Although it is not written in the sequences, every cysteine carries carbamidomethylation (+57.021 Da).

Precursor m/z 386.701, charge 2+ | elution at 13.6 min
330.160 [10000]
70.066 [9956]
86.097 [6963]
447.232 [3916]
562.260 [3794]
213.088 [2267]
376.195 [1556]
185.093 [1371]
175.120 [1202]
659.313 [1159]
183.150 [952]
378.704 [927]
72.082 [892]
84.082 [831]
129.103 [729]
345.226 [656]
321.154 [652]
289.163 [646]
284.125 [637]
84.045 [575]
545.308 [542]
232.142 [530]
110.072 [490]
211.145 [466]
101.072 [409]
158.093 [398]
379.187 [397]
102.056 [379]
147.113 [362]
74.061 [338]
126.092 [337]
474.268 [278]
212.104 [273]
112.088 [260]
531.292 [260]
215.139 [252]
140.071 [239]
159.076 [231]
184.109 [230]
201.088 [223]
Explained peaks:
- 70.066: Imm-P
- 86.097: Imm-L/I
- 112.088: Imm-R-NH3
- 158.093: y1-NH3
- 159.076: int AS
- 175.120: y1
- 183.150: a2
- 185.093: int PD-CO
- 211.145: b2
- 213.088: int PD
- 232.142: y2
- 284.125: int PDA
- 289.163: y3
- 321.154: y7-H2O++
- 330.160: y7++
- 376.195: y4
- 447.232: y5
- 562.260: y6
- 659.313: y7
Top hit: LPDASGGR, firm
Modified residues: none
Molecular formula: C31H53N11O12
Share of listed intensity explained: 83%
Bond coverage: 7 of 7
Protein: Histone deacetylase complex subunit SAP18 (FUG_LOCUS477613, A0A4U9ERS0)
Protein positions: 213-220
Protein's organism: Gibberella zeae
Measured neutral mass: 771.387 Da
Order taken from the database: none

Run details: The specimen is from Fusarium graminearum. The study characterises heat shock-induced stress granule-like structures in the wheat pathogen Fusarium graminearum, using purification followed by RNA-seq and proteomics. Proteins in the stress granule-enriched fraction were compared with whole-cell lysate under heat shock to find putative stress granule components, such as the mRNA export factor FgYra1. Sample conditions: extract: stress granule-enriched fraction. Proteolysis: trypsin. Instrument: Q Exactive.